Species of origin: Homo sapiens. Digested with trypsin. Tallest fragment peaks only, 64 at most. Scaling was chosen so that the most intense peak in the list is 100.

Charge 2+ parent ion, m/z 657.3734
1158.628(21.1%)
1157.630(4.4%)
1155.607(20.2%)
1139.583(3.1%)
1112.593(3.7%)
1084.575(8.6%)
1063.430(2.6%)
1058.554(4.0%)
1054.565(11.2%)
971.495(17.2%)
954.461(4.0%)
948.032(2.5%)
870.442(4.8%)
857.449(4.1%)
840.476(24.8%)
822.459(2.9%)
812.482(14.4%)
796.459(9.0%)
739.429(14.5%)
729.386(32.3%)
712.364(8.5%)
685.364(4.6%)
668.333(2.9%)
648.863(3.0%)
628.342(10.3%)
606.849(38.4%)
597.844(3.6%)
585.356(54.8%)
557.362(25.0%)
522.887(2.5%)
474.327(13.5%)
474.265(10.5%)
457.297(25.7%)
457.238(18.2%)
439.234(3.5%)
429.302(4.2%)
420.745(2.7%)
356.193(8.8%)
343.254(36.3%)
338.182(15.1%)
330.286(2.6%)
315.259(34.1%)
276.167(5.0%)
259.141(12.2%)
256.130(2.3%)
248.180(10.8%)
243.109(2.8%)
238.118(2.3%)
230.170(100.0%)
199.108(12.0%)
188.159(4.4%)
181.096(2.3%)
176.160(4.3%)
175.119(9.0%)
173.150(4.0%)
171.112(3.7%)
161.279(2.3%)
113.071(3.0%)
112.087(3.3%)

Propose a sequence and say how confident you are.
1. [TMT6plex]-LNQPGTPTRT [99%]

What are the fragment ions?
276.167 -> y2, 474.265 -> y4, 729.386 -> y7, 857.449 -> y8, 971.495 -> y9, 343.254 -> b1, 457.297 -> b2, 585.356 -> b3, 739.429 -> b5, 840.476 -> b6, 597.844 -> b9²⁺, 259.141 -> y2-NH3, 457.238 -> y4-NH3, 712.364 -> y7-NH3, 356.193 -> y7-H2O²⁺, 954.461 -> y9-NH3, 822.459 -> b6-H2O, 315.259 -> a1, 429.302 -> a2, 557.362 -> a3, 812.482 -> a6, 648.863 -> prec-NH3²⁺, 171.112 -> TP-CO internal, 181.096 -> TP-H2O internal, 199.108 -> TP internal, 238.118 -> PGT-H2O internal, 243.109 -> NQ internal, 256.130 -> PGT internal, 112.087 -> immonium R-NH3, 230.170 -> tag ion

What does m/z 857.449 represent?
The peak at m/z 857.449 comes from y8, that is, the last 8 residues (QPGTPTRT), charge 1+.

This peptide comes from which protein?
Dual specificity mitogen-activated protein kinase kinase 2 (MAP2K2, P36507), residues 389 to 398.

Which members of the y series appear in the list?
y2, y4, y7, y8 and y9.

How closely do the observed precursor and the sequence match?
Calculated m/z: 657.3724; error: +1.6 ppm.